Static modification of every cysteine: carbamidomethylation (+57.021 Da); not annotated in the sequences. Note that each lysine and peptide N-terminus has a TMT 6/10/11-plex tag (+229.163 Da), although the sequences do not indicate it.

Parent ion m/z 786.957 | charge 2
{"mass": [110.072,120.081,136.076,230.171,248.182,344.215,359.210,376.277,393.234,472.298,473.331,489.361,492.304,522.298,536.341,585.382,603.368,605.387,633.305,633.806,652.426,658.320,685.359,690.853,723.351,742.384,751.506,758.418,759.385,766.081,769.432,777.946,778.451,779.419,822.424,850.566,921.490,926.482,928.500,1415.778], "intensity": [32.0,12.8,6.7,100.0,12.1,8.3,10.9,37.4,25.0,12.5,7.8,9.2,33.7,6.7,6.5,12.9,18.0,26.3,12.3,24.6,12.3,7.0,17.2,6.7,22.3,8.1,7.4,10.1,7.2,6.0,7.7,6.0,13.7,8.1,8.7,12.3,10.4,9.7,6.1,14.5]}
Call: NTYDVVYLK
Confidence: confident, 99%
Alternative assignments: nothing close
Modified residues: only the fixed ones | Formula: C68[13C]8H119N13[15N]2O20 | Monoisotopic mass: 1571.8965 Da | Bonds covered: 6 of 8 | Measured neutral mass: 1571.899 Da
Peak labels:
136.076: Imm-Y
230.171: intact tag
344.215: b1
376.277: y1
489.361: y2
652.426: y3
723.351: b4
777.946: precursor-18(2+)
778.451: precursor-17(2+)
822.424: b5
850.566: y5
921.490: b6

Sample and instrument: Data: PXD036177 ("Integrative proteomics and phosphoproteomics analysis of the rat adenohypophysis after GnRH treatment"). The sample was prepared from Rattus norvegicus. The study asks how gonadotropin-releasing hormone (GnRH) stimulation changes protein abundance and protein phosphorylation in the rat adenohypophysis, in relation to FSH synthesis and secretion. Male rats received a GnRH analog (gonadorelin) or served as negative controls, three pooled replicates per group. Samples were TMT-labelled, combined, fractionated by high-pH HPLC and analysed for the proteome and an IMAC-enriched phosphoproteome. Experimental condition: material: adenohypophysis; multiplexed conditions: negative control and GnRH (gonadorelin) treated. The protein sample was treated with trypsin for digestion. Peptides were fragmented with HCD and the spectra were recorded on Q Exactive HF.